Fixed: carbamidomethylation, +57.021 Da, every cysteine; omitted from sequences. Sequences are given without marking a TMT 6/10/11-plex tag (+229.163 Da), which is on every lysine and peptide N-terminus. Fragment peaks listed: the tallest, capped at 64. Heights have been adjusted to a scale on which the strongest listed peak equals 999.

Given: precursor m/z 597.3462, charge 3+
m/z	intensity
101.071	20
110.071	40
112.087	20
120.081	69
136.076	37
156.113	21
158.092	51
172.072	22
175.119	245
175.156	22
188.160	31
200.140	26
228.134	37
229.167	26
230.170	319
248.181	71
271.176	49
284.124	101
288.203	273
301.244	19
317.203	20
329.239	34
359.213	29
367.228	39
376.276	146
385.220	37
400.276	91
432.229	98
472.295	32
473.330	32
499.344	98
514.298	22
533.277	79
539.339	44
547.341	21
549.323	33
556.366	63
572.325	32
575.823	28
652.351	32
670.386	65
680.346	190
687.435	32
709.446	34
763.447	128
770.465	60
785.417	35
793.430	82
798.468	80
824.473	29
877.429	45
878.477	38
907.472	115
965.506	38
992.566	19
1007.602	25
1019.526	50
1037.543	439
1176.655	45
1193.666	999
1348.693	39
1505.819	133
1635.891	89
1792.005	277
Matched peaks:
376.276: y1
539.339: y2
709.446: y4
824.473: y5
992.566: y7
329.239: b1
400.276: b2
499.344: b3
556.366: b4
798.468: b6
1176.655: b10-18
301.244: a1
101.071: immonium Q
136.076: immonium Y
230.170: tag ion
Assignment: VAVGNQPADIGYK (prob. 0.90)
Mods: only the fixed ones
Elemental formula: C75[13C]8H134N18[15N]2O23
Intensity explained: 19%
Bonds covered: 9 of 12
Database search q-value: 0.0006
Source protein: Interferon-induced GTP-binding protein Mx1 (MX1, P20591)
Position in protein: 185-197
Precursor neutral mass: 1789.017 Da

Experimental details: The sample under study is from Homo sapiens. Sample details: material: esophageal biopsy; multiplexed: Barrett's esophagus, paired adjacent normal and non-Barrett's control biopsies. Enzyme: trypsin. Analysis was carried out on Q Exactive HF-X. Peaks come from MaxQuant's processed lists, in which most multiply charged fragments are given as 1+.